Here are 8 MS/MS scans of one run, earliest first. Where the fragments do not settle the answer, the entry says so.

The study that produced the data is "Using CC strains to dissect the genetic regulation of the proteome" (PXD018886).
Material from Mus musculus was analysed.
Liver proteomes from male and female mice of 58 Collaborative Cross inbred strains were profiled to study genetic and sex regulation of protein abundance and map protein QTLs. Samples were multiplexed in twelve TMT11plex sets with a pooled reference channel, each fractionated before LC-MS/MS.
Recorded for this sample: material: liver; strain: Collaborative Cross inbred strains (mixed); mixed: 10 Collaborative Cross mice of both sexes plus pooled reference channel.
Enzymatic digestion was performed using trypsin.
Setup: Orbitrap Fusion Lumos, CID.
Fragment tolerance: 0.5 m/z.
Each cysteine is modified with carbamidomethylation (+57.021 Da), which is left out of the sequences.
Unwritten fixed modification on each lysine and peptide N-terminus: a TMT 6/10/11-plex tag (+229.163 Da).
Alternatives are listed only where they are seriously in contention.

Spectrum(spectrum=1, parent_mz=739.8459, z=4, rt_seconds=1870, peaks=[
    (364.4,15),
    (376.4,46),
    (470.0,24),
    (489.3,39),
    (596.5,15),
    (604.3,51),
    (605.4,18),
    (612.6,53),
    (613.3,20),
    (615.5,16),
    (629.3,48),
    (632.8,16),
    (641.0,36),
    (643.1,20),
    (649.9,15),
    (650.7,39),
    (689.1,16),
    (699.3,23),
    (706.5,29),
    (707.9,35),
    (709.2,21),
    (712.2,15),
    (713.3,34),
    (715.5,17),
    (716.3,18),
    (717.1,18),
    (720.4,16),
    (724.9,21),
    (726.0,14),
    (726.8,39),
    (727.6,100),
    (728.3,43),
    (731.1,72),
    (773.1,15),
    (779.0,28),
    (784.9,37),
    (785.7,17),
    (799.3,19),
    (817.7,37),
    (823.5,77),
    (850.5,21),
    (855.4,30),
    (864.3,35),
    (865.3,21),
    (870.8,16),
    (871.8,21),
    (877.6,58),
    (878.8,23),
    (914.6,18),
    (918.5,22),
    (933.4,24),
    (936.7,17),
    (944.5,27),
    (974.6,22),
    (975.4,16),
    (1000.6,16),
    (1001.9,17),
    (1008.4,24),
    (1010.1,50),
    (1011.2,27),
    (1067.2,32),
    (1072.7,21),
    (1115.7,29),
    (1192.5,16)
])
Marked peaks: no assignments
Ranked matches: no reliable match

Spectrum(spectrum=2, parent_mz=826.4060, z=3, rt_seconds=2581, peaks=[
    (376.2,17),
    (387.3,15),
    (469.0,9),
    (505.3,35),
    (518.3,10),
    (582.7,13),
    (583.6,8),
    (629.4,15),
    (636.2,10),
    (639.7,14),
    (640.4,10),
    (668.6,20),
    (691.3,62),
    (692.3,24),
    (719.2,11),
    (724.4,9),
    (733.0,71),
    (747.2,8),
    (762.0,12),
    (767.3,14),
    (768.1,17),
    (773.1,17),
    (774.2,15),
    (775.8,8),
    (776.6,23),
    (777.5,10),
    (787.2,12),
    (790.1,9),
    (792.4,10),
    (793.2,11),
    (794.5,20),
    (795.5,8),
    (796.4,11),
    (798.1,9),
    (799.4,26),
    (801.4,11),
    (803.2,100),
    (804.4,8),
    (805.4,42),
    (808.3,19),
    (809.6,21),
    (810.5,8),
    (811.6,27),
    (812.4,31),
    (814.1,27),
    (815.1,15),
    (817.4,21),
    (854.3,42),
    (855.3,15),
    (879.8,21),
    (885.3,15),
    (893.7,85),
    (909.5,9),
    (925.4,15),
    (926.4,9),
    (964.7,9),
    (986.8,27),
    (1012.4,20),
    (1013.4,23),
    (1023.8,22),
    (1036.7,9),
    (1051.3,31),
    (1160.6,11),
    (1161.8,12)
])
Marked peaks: {"y1 +K": 376.2, "y2 +E": 505.3, "y3 +W": 691.3, "y4 +Y": 854.3, "y5 +A": 925.4, "y6 +S": 1012.4, "b3 +CVF": 636.2, "b4^2+ +H": 387.3, "b6^2+ +YV": 518.3, "b8^2+ +EN(+0.98)": 640.4, "b9^2+ +G": 668.6, "b10^2+ +Q": 733.0, "b12^2+ +SA": 812.4, "b13^2+ +Y": 893.7, "b14^2+ +W": 986.8, "b15^2+ +E": 1051.3, "b11-18^2+": 767.3, "y3 M+1": 692.3, "y4 M+1": 855.3, "y5 M+1": 926.4}
Ranked matches:
1. CVFHYVEN(+0.98)GQSAYWEK with an M+1 precursor [strong, 85%]
Backbone bonds with an ion: 11 of 15

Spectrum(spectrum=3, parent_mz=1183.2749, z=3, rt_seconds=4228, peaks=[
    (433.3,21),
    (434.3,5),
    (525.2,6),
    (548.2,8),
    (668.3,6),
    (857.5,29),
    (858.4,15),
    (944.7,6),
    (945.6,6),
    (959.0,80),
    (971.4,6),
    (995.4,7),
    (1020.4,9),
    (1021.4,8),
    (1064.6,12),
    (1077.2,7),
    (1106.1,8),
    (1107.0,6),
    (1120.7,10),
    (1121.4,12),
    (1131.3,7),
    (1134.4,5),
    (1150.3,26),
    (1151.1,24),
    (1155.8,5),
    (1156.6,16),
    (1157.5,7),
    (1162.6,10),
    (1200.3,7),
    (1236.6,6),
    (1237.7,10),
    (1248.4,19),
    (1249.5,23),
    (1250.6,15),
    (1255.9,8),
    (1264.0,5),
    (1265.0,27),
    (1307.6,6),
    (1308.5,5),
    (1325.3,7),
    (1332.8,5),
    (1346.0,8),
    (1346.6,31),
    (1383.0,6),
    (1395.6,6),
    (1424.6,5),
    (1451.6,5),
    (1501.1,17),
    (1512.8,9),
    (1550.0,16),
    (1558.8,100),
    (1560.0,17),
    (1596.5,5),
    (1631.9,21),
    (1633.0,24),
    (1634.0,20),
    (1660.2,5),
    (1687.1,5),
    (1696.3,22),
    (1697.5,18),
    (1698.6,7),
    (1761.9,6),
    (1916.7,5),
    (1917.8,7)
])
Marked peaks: {"y2 +GK": 433.3, "y3 +D": 548.2, "y6 +PLV": 857.5, "y9 +SEY": 1236.6, "y10 +A": 1307.6, "y13 +PNL": 1631.9, "y16^2+ +FYK": 1150.3, "b3 +GTH": 525.2, "b7": 971.4, "b8 +Y": 1134.4, "b9 +D": 1249.5, "b12^2+ +FYK": 959.0, "b14^2+ +PN": 1064.6, "b15^2+ +L": 1121.4, "b16^2+ +A": 1156.6, "b17^2+ +S": 1200.3, "b18^2+ +E": 1265.0, "b19^2+ +Y": 1346.0, "b22^2+ +PLV": 1501.1, "b18-18^2+": 1255.9, "y2 M+1": 434.3, "y6 M+1": 858.4, "b9 M+1": 1250.6, "y10 M+1": 1308.5, "y13 M+1": 1633.0}
Ranked matches:
1. GTHMEN(+0.98)AYDFYKPNLASEYPLVDGK [moderate, 75%]

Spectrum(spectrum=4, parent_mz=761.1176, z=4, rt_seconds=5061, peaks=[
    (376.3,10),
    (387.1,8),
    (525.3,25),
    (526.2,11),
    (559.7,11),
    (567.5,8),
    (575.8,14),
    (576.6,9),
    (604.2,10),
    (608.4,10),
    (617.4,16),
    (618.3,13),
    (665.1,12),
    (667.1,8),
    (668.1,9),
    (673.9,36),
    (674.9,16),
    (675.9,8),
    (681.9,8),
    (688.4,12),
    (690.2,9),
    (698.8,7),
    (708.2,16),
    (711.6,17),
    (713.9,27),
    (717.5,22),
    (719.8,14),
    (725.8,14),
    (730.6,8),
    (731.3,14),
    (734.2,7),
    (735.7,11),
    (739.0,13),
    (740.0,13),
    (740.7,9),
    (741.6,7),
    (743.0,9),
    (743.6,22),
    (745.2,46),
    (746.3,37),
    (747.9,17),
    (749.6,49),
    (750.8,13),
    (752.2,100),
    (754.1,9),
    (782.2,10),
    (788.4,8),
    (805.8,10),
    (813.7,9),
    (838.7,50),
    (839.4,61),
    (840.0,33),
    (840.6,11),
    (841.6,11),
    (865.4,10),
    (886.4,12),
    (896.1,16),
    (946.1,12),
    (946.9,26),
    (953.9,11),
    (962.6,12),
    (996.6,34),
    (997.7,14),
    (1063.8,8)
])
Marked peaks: no assignments
Ranked matches: not identified

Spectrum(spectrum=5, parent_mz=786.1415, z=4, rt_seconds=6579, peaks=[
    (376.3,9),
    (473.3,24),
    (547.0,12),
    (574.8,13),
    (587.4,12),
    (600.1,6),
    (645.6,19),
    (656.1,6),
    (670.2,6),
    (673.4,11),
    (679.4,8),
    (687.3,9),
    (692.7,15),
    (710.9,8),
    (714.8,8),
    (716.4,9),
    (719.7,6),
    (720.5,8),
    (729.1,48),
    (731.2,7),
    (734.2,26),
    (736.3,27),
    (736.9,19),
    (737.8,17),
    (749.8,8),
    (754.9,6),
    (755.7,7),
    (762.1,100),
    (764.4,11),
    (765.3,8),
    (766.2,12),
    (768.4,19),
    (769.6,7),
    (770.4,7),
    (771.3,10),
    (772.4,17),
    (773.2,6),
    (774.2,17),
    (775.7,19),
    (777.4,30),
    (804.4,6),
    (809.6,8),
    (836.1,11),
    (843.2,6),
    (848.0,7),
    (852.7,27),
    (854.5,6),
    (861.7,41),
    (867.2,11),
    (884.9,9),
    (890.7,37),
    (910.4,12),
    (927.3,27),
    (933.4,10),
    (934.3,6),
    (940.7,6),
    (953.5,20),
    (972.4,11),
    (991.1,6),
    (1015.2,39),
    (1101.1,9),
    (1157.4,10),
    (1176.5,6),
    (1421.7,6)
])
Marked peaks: {"y1 +K": 376.3, "y2 +P": 473.3, "y3 +N": 587.4, "y4 +E": 716.4, "y11^2+": 736.3, "y13^2+ +HI": 861.7, "y13^3+": 574.8, "y14^2+ +M": 927.3, "y15^3+ +L": 656.1, "y18^3+ +DEN": 775.7, "y21^3+ +WSM": 910.4, "b4": 687.3, "b6 +MD": 933.4, "b8 +EN": 1176.5, "b10^2+ +LM": 710.9, "b12^2+ +HI": 836.1, "b18^2+": 1157.4, "b11-18^2+": 770.4, "b6 M+1": 934.3}
Ranked matches:
1. SPWSMDENLMHISYEAGILENPK with a sodium ion in place of a proton (+21.982 Da) (unlocalised) [strong, 90%]

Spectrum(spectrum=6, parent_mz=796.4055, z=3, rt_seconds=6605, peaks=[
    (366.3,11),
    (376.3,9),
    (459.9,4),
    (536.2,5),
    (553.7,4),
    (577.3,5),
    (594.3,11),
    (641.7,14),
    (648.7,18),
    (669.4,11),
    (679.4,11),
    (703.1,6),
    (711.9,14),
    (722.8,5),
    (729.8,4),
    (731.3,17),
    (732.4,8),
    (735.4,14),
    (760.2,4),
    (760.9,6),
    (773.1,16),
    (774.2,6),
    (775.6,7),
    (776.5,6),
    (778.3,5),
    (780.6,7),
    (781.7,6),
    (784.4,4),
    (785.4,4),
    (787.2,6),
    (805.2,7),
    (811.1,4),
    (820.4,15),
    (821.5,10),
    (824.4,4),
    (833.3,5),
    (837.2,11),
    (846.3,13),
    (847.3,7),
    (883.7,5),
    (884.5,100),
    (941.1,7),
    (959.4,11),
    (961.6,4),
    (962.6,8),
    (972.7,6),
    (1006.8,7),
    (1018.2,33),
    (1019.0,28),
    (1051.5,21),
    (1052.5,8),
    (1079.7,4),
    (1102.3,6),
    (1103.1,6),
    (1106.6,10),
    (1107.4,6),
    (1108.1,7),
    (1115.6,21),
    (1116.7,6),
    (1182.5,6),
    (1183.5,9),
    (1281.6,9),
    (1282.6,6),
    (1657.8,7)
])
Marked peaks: {"y1 +K": 376.3, "y2 +W(+31.99)": 594.3, "y3 +H": 731.3, "y3^2+": 366.3, "y4 +D": 846.3, "y5 +L": 959.4, "y6 +F": 1106.6, "y11^2+": 833.3, "b7": 1051.5, "b8 +M": 1182.5, "b9 +V": 1281.6, "b9^2+": 641.7, "y2-17": 577.3, "y11-18^2+": 824.4, "y3 M+1": 732.4, "y4 M+1": 847.3, "b7 M+1": 1052.5, "b9 M+1": 1282.6}
Ranked matches:
1. YDVDTLDMVFLDHW(+31.99)K [strong, 90%]
Precursor error: +1.1 ppm; Backbone bonds with an ion: 9 of 14; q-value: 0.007

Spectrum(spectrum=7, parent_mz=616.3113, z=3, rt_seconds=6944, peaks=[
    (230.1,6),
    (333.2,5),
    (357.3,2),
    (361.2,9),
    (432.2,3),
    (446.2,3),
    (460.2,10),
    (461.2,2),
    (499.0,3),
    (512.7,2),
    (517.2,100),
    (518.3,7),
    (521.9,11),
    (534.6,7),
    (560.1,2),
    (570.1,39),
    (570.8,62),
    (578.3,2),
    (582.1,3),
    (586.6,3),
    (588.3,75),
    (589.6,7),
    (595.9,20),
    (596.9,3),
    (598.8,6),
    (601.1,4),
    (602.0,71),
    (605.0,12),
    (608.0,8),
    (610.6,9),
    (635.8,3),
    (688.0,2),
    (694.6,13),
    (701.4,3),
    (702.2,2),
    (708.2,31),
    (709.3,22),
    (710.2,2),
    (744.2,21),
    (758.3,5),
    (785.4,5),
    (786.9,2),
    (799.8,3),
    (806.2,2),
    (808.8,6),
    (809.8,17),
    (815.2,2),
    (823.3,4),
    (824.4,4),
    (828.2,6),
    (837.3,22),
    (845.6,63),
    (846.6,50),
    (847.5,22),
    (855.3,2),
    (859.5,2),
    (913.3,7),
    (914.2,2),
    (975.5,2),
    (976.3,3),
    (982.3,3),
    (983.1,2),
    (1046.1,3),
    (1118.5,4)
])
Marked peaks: {"y4": 446.2, "y6 +MM": 708.2, "y13^2+": 694.6, "y14^2+ +V": 744.2, "b1 +M": 361.2, "b2 +V": 460.2, "b3 +G": 517.2, "b9^2+": 570.1, "b10^2+ +M": 635.8, "b11^2+ +M": 701.4, "b14^2+ +LTG": 837.3, "a2": 432.2, "a4": 588.3, "precursor-18^3+": 610.6, "b2 M+1": 461.2, "b3 M+1": 518.3}
Ranked matches:
1. MVGVPAAFDMMLTGR, carrying a sodium ion in place of a proton (+21.982 Da) at an undetermined site [strong, 90%]

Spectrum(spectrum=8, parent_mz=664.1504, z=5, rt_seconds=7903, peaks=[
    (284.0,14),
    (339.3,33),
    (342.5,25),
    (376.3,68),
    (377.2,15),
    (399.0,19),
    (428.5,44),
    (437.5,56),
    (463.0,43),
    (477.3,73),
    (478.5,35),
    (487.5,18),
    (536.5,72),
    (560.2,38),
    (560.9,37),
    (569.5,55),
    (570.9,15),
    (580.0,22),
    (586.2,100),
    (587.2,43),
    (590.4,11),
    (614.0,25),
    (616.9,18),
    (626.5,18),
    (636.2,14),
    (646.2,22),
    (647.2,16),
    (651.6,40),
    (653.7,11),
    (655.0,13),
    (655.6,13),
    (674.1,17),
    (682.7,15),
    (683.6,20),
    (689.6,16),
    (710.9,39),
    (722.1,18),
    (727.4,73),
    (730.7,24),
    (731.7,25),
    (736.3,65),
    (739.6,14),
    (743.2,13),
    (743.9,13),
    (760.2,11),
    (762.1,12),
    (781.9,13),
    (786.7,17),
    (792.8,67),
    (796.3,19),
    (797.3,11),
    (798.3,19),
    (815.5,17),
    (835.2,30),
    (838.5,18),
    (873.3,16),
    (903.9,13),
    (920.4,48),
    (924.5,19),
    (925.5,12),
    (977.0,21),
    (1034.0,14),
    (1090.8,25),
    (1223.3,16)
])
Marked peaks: {"y1 +K": 376.3, "y2 +T": 477.3, "y3 +L": 590.4, "y6^2+ +PAD": 437.5, "y8^2+ +YT": 569.5, "y11^2+ +LNI": 739.6, "b3 +ENI": 586.2, "b5 +PL": 796.3, "b6 +Q": 924.5, "b12^2+": 838.5, "b13^2+ +Y": 920.4, "y1 M+1": 377.2, "b3 M+1": 587.2, "b5 M+1": 797.3, "b6 M+1": 925.5}
Ranked matches:
1. ENIPLQFSEDCLYLNIYTPADLTK with an M+1 precursor [weak, 60%]
2. EN(+0.98)IPLQFSEDCLYLNIYTPADLTK [very weak, 25%]
3. ENIPLQFSEDCLYLN(+0.98)IYTPADLTK [very weak, 10%]